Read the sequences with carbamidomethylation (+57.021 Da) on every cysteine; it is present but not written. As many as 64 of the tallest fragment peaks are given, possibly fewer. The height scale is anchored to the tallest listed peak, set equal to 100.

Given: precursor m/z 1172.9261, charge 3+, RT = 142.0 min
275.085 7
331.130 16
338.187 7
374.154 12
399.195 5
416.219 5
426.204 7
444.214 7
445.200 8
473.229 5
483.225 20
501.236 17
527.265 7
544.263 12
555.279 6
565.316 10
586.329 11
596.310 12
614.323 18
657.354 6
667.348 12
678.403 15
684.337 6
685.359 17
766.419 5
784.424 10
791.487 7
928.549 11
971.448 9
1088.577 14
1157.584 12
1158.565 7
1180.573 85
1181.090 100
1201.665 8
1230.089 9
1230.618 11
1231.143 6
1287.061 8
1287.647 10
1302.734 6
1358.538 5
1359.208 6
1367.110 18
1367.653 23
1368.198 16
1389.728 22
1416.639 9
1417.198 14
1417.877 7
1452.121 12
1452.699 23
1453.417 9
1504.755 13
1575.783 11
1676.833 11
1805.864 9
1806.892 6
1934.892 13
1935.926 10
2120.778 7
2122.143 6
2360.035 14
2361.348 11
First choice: SAGDLGIAVCNVPAASVEETADSTLCHILNLYR
Reliability: confident, 99%
Modifications: only the fixed ones
Formula: C149H242N42O52S2
Backbone bonds with an ion: 18 of 32
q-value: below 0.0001
Protein match: C-terminal-binding protein 1 (CTBP1, Q13363)
Residues: 109-141
Order not shown by the fragments: S1-D4, C10-V12, P13-E19, T20-A21, N30-L31, Y32-R33
Peak annotations: 338.187 [y2]; 565.316 [y4]; 678.403 [y5]; 791.487 [y6]; 928.549 [y7]; 1088.577 [y8]; 1201.665 [y9]; 1302.734 [y10]; 1389.728 [y11]; 1504.755 [y12]; 1676.833 [y14]; 331.130 [b4]; 444.214 [b5]; 501.236 [b6]; 614.323 [b7]; 685.359 [b8]; 784.424 [b9]; 1157.584 [b12]; 426.204 [b5-H2O]; 483.225 [b6-H2O]; 596.310 [b7-H2O]; 667.348 [b8-H2O]; 766.419 [b9-H2O]; 416.219 [a5]; 586.329 [a7]; 275.085 [internal-CN]; 374.154 [internal-VCN]; 445.200 [internal-SVEE]; 555.279 [internal-PAASVE]

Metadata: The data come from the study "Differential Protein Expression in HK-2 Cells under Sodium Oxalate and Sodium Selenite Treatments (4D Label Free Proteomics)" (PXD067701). The sample was taken from Homo sapiens. Recorded for this sample: strain: HK-2; material: cells; treatment: sodium oxalate. Proteolysis was carried out with trypsin. MS/MS on Q Exactive, fragmentation by HCD.